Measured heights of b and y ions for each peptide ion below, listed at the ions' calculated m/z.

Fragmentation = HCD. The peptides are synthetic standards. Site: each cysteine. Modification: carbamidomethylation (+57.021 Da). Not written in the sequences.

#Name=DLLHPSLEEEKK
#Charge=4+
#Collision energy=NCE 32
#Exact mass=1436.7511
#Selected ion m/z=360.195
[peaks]
Mz 138.108 Int 35 y2^2+, Mz 147.113 Int 149 y1
Mz 202.629 Int 53 y3^2+, Mz 240.134 Int 41 b4^2+
Mz 259.145 Int 13 y6^3+, Mz 267.150 Int 19 y4^2+
Mz 275.208 Int 286 y2, Mz 320.506 Int 148 y8^3+
Mz 366.193 Int 257 y9^3+, Mz 388.213 Int 19 y6^2+
Mz 403.887 Int 283 y10^3+, Mz 431.729 Int 58 y7^2+
Mz 441.582 Int 40 y11^3+, Mz 479.261 Int 3 b4
Mz 480.256 Int 1000 y8^2+, Mz 533.293 Int 103 y4
Mz 548.785 Int 47 y9^2+, Mz 582.283 Int 3 b10^2+
Mz 646.330 Int 4 b11^2+, Mz 662.336 Int 164 y5
Mz 663.346 Int 26 b6, Mz 775.420 Int 88 y6
Mz 776.430 Int 16 b7, Mz 862.452 Int 148 y7
Mz 959.504 Int 26 y8
//

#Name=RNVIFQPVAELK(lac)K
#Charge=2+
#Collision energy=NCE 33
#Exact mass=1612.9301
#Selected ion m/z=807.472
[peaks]
Mz 147.113 Int 520 y1, Mz 347.229 Int 967 y2
Mz 428.245 Int 79 b7^2+, Mz 460.313 Int 330 y3
Mz 477.780 Int 198 b8^2+, Mz 483.304 Int 186 b4
Mz 513.298 Int 259 b9^2+, Mz 589.356 Int 121 y4
Mz 630.372 Int 262 b5, Mz 660.393 Int 140 y5
Mz 758.431 Int 842 b6, Mz 856.514 Int 264 y7
Mz 954.552 Int 331 b8, Mz 1025.589 Int 224 b9
Mz 1154.632 Int 1000 b10, Mz 1267.716 Int 788 b11
Mz 1467.832 Int 241 b12
//

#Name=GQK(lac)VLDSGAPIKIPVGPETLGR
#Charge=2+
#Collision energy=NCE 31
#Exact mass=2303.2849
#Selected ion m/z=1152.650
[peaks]
Mz 175.119 Int 194 y1, Mz 186.087 Int 56 b2
Mz 232.140 Int 37 y2, Mz 345.224 Int 20 y3
Mz 386.203 Int 371 b3, Mz 446.272 Int 57 y4
Mz 485.272 Int 130 b4, Mz 575.315 Int 26 y5
Mz 583.848 Int 10 y11^2+, Mz 598.356 Int 77 b5
Mz 640.390 Int 3 y12^2+, Mz 672.367 Int 63 y6
Mz 688.917 Int 10 y13^2+, Mz 713.383 Int 39 b6
Mz 724.435 Int 10 y14^2+, Mz 729.389 Int 99 y7
Mz 752.946 Int 45 y15^2+, Mz 796.462 Int 195 y16^2+
Mz 800.415 Int 63 b7, Mz 828.457 Int 7 y8
Mz 853.975 Int 23 y17^2+, Mz 857.436 Int 77 b8
Mz 925.510 Int 1000 y9, Mz 928.473 Int 107 b9
Mz 960.052 Int 4 y19^2+, Mz 1025.526 Int 13 b10
Mz 1038.594 Int 74 y10, Mz 1060.110 Int 31 y20^2+
Mz 1138.610 Int 23 b11, Mz 1166.689 Int 49 y11
Mz 1266.705 Int 22 b12, Mz 1279.773 Int 6 y12
Mz 1376.826 Int 286 y13, Mz 1379.789 Int 367 b13
Mz 1447.863 Int 16 y14, Mz 1504.885 Int 42 y15
Mz 1575.911 Int 13 b15, Mz 1591.917 Int 80 y16
Mz 1706.944 Int 40 y17, Mz 1820.028 Int 26 y18
Mz 1859.027 Int 45 b18, Mz 1919.096 Int 14 y19
//

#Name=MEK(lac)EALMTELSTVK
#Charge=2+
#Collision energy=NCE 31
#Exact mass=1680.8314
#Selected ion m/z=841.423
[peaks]
Mz 147.113 Int 1000 y1, Mz 246.181 Int 130 y2
Mz 261.090 Int 229 b2, Mz 347.229 Int 130 y3
Mz 434.261 Int 294 y4, Mz 461.206 Int 429 b3
Mz 511.284 Int 44 y9^2+, Mz 590.249 Int 57 b4
Mz 668.312 Int 35 b11^2+, Mz 676.388 Int 217 y6
Mz 774.370 Int 22 b6, Mz 775.903 Int 34 y13^2+
Mz 777.435 Int 195 y7, Mz 905.411 Int 104 b7
Mz 908.476 Int 299 y8, Mz 1021.560 Int 372 y9
Mz 1092.597 Int 325 y10, Mz 1221.640 Int 133 y11
Mz 1421.756 Int 54 y12
//

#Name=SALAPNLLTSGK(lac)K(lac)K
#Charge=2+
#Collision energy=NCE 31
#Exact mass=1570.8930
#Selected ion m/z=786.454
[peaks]
Mz 147.113 Int 115 y1, Mz 159.076 Int 274 b2
Mz 272.160 Int 1000 b3, Mz 343.198 Int 198 b4
Mz 347.229 Int 101 y2, Mz 440.250 Int 14 b5
Mz 547.345 Int 54 y3, Mz 604.366 Int 92 y4
Mz 615.359 Int 361 y10^2+, Mz 650.877 Int 68 y11^2+
Mz 691.398 Int 263 y5, Mz 780.461 Int 9 b8
Mz 792.446 Int 440 y6, Mz 881.509 Int 9 b9
Mz 905.530 Int 317 y7, Mz 1018.614 Int 176 y8
Mz 1025.563 Int 1 b11, Mz 1132.657 Int 124 y9
Mz 1229.710 Int 672 y10, Mz 1300.747 Int 60 y11
//

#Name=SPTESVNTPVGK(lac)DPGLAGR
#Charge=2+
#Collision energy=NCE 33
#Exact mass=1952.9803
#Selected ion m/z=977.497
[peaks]
Mz 175.119 Int 39 y1, Mz 185.092 Int 47 b2
Mz 232.140 Int 37 y2, Mz 286.140 Int 31 b3
Mz 303.178 Int 49 y3, Mz 415.182 Int 99 b4
Mz 416.262 Int 9 y4, Mz 473.283 Int 16 y5
Mz 502.214 Int 70 b5, Mz 569.814 Int 21 y11^2+
Mz 570.336 Int 1000 y6, Mz 601.283 Int 28 b6
Mz 685.363 Int 47 y7, Mz 715.326 Int 32 b7
Mz 816.373 Int 34 b8, Mz 885.479 Int 24 y8
Mz 942.500 Int 130 y9, Mz 1012.495 Int 7 b10
Mz 1041.569 Int 35 y10, Mz 1138.621 Int 512 y11
Mz 1239.669 Int 107 y12, Mz 1353.712 Int 224 y13
Mz 1384.659 Int 6 b13, Mz 1452.781 Int 62 y14
Mz 1539.812 Int 77 y15, Mz 1651.817 Int 9 b16
Mz 1668.855 Int 13 y16, Mz 1769.903 Int 17 y17
//

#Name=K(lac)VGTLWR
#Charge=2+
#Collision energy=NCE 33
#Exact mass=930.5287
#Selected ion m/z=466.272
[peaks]
Mz 175.119 Int 133 y1, Mz 300.192 Int 34 b2
Mz 357.213 Int 15 b3, Mz 361.198 Int 43 y2
Mz 458.261 Int 7 b4, Mz 474.282 Int 39 y3
Mz 575.330 Int 42 y4, Mz 632.352 Int 1000 y5
Mz 731.420 Int 302 y6
//

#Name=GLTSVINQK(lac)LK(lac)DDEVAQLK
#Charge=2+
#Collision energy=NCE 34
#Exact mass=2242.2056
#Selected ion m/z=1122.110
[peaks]
Mz 147.113 Int 313 y1, Mz 171.113 Int 586 b2
Mz 260.197 Int 476 y2, Mz 272.160 Int 408 b3
Mz 359.193 Int 172 b4, Mz 388.255 Int 301 y3
Mz 458.261 Int 220 b5, Mz 459.293 Int 962 y4
Mz 558.361 Int 394 y5, Mz 571.345 Int 105 b6
Mz 687.404 Int 318 y6, Mz 802.430 Int 521 y7
Mz 917.457 Int 771 y8, Mz 1013.563 Int 104 b9
Mz 1117.573 Int 1000 y9, Mz 1230.658 Int 965 y10
Mz 1430.774 Int 508 y11, Mz 1672.875 Int 404 y13
Mz 1785.959 Int 243 y14
//

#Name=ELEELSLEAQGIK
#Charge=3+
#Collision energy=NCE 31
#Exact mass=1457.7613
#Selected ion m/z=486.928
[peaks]
Mz 147.113 Int 572 y1, Mz 223.142 Int 42 y4^2+
Mz 243.134 Int 367 b2, Mz 260.197 Int 201 y2
Mz 317.218 Int 522 y3, Mz 372.177 Int 309 b3
Mz 423.240 Int 30 y8^2+, Mz 445.277 Int 708 y4
Mz 479.782 Int 62 y9^2+, Mz 501.219 Int 149 b4
Mz 516.314 Int 842 y5, Mz 544.303 Int 139 y10^2+
Mz 614.303 Int 64 b5, Mz 645.357 Int 1000 y6
Mz 665.367 Int 29 y12^2+, Mz 701.335 Int 79 b6
Mz 758.441 Int 381 y7, Mz 845.473 Int 325 y8
Mz 958.557 Int 35 y9, Mz 1216.642 Int 34 y11
//

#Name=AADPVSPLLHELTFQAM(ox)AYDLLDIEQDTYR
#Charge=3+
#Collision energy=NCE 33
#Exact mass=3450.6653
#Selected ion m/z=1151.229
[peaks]
Mz 143.081 Int 112 b2, Mz 175.119 Int 306 y1
Mz 258.108 Int 211 b3, Mz 338.182 Int 62 y2
Mz 355.161 Int 110 b4, Mz 439.230 Int 344 y3
Mz 454.230 Int 115 b5, Mz 541.262 Int 104 b6
Mz 554.257 Int 130 y4, Mz 682.315 Int 251 y5
Mz 811.358 Int 496 y6, Mz 864.483 Int 68 b9
Mz 919.461 Int 55 b17^2+, Mz 924.442 Int 577 y7
Mz 1001.541 Int 50 b10, Mz 1039.469 Int 1000 y8
Mz 1130.584 Int 108 b11, Mz 1152.553 Int 690 y9
Mz 1243.668 Int 165 b12, Mz 1265.637 Int 483 y10
Mz 1344.716 Int 128 b13, Mz 1380.664 Int 468 y11
Mz 1543.728 Int 267 y12, Mz 1614.765 Int 155 y13
Mz 1619.843 Int 123 b15
//

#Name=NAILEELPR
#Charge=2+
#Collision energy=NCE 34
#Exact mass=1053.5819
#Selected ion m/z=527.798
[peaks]
Mz 175.119 Int 233 y1, Mz 186.087 Int 401 b2
Mz 272.172 Int 136 y2, Mz 299.171 Int 356 b3
Mz 385.256 Int 156 y3, Mz 514.298 Int 240 y4
Mz 643.341 Int 427 y5, Mz 756.425 Int 1000 y6
Mz 869.509 Int 484 y7, Mz 940.546 Int 22 y8
//

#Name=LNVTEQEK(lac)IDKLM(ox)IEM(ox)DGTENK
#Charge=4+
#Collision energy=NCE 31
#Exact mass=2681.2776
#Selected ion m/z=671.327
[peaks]
Mz 147.113 Int 478 y1, Mz 228.134 Int 149 b2
Mz 261.156 Int 805 y2, Mz 332.151 Int 6 y6^2+
Mz 390.198 Int 254 y3, Mz 405.669 Int 11 y7^2+
Mz 470.190 Int 42 y8^2+, Mz 491.246 Int 203 y4
Mz 526.732 Int 59 y9^2+, Mz 548.267 Int 545 y5
Mz 663.294 Int 472 y6, Mz 731.354 Int 25 b18^3+
Mz 810.330 Int 373 y7, Mz 834.895 Int 259 y14^2+
Mz 872.464 Int 16 b14^2+, Mz 934.953 Int 7 y15^2+
Mz 939.372 Int 1000 y8, Mz 999.474 Int 67 y16^2+
Mz 1014.510 Int 11 b8, Mz 1052.456 Int 615 y9
Mz 1178.548 Int 15 y19^2+, Mz 1242.621 Int 9 b10
//

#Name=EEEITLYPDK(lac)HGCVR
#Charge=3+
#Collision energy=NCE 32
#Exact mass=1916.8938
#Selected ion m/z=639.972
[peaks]
Mz 175.119 Int 575 y1, Mz 259.092 Int 1000 b2
Mz 274.187 Int 76 y2, Mz 314.653 Int 17 y5^2+
Mz 388.135 Int 651 b3, Mz 414.711 Int 61 y6^2+
Mz 491.239 Int 95 y4, Mz 501.219 Int 105 b4
Mz 520.751 Int 203 y8^2+, Mz 602.282 Int 29 y9^2+
Mz 628.298 Int 105 y5, Mz 658.824 Int 110 y10^2+
Mz 709.348 Int 15 y11^2+, Mz 714.338 Int 55 b11^2+
Mz 715.351 Int 7 b6, Mz 1484.690 Int 7 b12
//

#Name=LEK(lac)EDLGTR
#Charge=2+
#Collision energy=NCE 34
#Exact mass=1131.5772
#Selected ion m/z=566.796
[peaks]
Mz 175.119 Int 600 y1, Mz 243.134 Int 269 b2
Mz 276.167 Int 40 y2, Mz 333.188 Int 345 y3
Mz 443.250 Int 140 b3, Mz 445.733 Int 181 y7^2+
Mz 446.272 Int 549 y4, Mz 561.299 Int 401 y5
Mz 690.342 Int 736 y6, Mz 890.458 Int 1000 y7
Mz 1019.500 Int 366 y8
//